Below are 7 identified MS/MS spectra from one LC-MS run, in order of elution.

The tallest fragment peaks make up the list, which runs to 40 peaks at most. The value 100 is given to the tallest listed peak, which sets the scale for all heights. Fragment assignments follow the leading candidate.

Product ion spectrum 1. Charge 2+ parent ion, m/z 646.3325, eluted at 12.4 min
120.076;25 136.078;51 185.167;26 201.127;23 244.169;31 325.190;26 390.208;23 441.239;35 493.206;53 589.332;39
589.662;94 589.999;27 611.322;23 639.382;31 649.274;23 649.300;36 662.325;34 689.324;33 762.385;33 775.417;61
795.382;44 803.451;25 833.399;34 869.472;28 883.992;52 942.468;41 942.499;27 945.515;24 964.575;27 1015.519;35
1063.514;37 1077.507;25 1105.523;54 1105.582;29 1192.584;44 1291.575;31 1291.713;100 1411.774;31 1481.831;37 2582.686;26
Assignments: y5 662.33 | y6 +I 775.42 | y10 1192.58
Best hit: VSGC[Carbamidomethyl]LIVC[Carbamidomethyl]IDR (probable, 90%)
Chemical formula: C53H94N16O17S2 | Intensity explained: 9% | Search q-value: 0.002

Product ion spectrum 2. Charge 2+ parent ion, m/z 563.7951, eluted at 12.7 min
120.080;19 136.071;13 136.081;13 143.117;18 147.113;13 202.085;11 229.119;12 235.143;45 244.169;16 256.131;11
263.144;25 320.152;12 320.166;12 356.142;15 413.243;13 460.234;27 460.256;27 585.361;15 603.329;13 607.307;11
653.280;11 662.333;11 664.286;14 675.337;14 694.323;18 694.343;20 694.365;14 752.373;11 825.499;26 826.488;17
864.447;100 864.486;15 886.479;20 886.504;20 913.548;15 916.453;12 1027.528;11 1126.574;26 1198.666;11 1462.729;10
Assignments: y1 +K 147.11 | y4 +PDT 460.23 | y5 +F 607.31 | y6 +S 694.34 | y8 +GI 864.45 | y9 +Y 1027.53 | b3 +VYG 320.17 | a2 235.14 | precursor 1126.57 | imm. F 120.08
Best hit: VYGISFPDTK (confident, 99%)
Chemical formula: C53H79N11O16 | Intensity explained: 39% | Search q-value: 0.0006

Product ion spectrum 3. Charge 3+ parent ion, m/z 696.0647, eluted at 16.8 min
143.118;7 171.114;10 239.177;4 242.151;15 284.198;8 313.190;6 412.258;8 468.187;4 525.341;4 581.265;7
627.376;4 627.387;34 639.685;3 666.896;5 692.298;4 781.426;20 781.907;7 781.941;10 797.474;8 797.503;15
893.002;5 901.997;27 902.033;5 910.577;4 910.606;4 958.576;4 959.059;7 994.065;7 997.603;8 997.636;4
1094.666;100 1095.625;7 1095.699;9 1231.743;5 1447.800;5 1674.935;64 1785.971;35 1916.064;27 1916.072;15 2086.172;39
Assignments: y5 627.39 | y7 +GI 797.50 | y8 +I 910.58 | y9 +S 997.60 | y10 +P 1094.67 | y12++ +TH 666.90 | y13 +D 1447.80 | y14++ +N 781.43 | y15 +L 1674.94 | y16++ +Q 902.00 | y17 +I 1916.06 | y18++ +A 994.07 | b2 +VA 171.11 | b3 +I 284.20 | b4 +Q 412.26 | b5 +L 525.34 | y16-NH3 1785.97 | y16-H2O++ 893.00 | a2 143.12 | precursor 2086.17 | internal IQ 242.15 | internal AIQ 313.19 | internal NDTH 468.19
Best hit: VAIQLNDTHPSIGIPELIR (confident, 99%)
Chemical formula: C93H156N26O28 | Intensity explained: 81% | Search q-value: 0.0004

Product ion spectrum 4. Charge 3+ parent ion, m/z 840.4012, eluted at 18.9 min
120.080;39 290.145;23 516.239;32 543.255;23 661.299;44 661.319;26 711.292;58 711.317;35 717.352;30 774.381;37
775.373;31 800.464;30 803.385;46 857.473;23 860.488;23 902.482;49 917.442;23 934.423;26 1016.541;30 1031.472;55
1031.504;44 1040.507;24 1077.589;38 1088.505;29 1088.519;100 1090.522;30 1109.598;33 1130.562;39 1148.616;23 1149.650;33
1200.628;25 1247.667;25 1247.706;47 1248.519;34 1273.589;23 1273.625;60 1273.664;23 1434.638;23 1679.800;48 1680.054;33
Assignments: y2 +DR 290.15 | y5 +GQW 661.30 | y6 +I 774.38 | y7 +C[Carbamidomethyl] 934.42 | y8 +P 1031.47 | y8++ 516.24 | y9 +G 1088.51 | y10 +C[Carbamidomethyl] 1248.52 | b8 803.39 | b12 1200.63 | imm. F 120.08
Best hit: VFDDIGGVVLANAC[Carbamidomethyl]GPC[Carbamidomethyl]IGQWDR (probable, 90%)
Chemical formula: C109H167N31O34S2 | Intensity explained: 28% | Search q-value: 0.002

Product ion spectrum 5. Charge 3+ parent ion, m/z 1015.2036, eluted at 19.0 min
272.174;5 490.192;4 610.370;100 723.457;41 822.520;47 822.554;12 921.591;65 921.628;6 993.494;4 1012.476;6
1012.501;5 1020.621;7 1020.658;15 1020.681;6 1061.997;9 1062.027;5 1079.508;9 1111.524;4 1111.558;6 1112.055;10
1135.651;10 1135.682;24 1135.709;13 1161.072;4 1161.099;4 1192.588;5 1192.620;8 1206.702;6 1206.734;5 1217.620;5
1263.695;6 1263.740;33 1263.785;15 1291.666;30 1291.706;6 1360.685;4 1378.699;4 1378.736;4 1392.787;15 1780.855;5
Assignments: y2 +PR 272.17 | y6 610.37 | y7 +I 723.46 | y8 +V 822.52 | y9 +V 921.59 | y10 +V 1020.66 | y11 +D 1135.68 | y12 +A 1206.73 | y13 +G 1263.74 | y14 +E 1392.79 | b11 1079.51 | b12 +L 1192.59 | b13 +V 1291.67 | b14 +S 1378.70 | b17 +C[Carbamidomethyl]LE 1780.86 | b20++ +GAD 1012.48 | b21++ +V 1062.00 | b22++ +V 1111.56 | b23++ +V 1161.07 | b24++ +I 1217.62 | b14-H2O 1360.69 | b22++ iso1 1112.06
Best hit: AQVTAHTGPSELVSC[Carbamidomethyl]LEGADVVVIPAGLPR (probable, 90%)
Chemical formula: C132H219N37O43S | Intensity explained: 78% | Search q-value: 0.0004

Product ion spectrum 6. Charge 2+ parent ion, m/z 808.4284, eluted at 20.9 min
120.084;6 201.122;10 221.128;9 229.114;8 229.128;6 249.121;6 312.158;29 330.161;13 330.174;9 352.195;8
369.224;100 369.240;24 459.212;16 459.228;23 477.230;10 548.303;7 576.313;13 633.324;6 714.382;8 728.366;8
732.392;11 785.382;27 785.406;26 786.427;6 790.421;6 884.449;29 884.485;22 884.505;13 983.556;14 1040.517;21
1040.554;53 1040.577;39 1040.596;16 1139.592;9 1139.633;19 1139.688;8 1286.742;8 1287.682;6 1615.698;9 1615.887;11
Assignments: y3 +PPR 369.22 | y6 +MLD 728.37 | y7 +G 785.41 | y8 +V 884.45 | y10 +GV 1040.55 | y11 +V 1139.63 | b3 +DIT 330.16 | b4 +F 477.23 | b5 +V 576.31 | b6 +G 633.32 | b7 +V 732.39 | y3-NH3 352.20 | b3-H2O 312.16 | b4-H2O 459.23 | b7-H2O 714.38 | a2 201.12 | internal TF-CO 221.13 | internal TF 249.12
Best hit: DITFVGVVGMLDPPR (confident, 99%)
Chemical formula: C73H118N18O21S | Intensity explained: 57% | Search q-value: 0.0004

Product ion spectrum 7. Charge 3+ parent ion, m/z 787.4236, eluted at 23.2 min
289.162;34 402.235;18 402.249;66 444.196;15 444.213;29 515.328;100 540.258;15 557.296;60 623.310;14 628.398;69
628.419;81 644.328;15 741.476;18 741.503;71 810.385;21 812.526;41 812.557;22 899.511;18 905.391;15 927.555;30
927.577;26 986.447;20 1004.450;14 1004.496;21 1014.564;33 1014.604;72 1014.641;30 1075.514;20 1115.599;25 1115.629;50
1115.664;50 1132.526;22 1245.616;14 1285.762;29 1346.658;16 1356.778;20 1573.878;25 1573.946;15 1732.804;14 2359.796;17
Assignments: y2 +NR 289.16 | y3 +I 402.25 | y4 +L 515.33 | y5 +I 628.42 | y6 +L 741.50 | y7 +A 812.53 | y8 +D 927.56 | y9 +S 1014.60 | y10 +T 1115.63 | y12 +GL 1285.76 | y13 +A 1356.78 | b4 444.21 | b5 +I 557.30 | b6 +S 644.33 | b8 +C[Carbamidomethyl]T 905.39 | b10 +VA 1075.51 | b11 +G 1132.53 | b12 +L 1245.62 | b13 +T 1346.66 | b5-NH3 540.26 | b9-H2O 986.45
Best hit: ISENISC[Carbamidomethyl]TVAGLTSDALILINR (confident, 99%)
Chemical formula: C100H174N28O35S | Intensity explained: 64% | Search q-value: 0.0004

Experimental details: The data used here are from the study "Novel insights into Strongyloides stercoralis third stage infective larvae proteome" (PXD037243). The origin of the sample is Strongyloides stercoralis. The study characterises the proteome of Strongyloides stercoralis infective third-stage larvae (iL3) cultured from the stool of an infected person. Identified proteins were annotated by GO and InterPro terms and screened for low homology and predicted B-cell epitopes to propose serodiagnostic candidates. There is no comparison between conditions. The sample: material: infective third-stage larvae (iL3); time: 3 days agar plate culture; extract: RapiGest SF in TEAB lysate, tryptic digest. Enzyme used for proteolysis: trypsin. The spectra were recorded on TripleTOF 5600.